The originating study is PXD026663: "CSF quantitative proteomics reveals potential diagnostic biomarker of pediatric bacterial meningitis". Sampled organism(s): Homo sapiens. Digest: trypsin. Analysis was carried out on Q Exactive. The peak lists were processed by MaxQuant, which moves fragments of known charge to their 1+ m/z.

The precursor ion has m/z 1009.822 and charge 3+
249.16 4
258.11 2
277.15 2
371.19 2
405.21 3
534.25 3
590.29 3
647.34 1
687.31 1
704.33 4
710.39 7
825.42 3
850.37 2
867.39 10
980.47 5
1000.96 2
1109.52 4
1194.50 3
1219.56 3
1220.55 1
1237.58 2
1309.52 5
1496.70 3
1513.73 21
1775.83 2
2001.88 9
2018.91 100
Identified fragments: 534.25 [b4], 590.29 [y5], 1219.56 [b21^2+], 1220.55 [y10-17], 1237.58 [y10]
Hits:
* KEEFQKGHPDLQGQPAEEIFESVGD[Carbamidomethyl]R (confidence 0.30)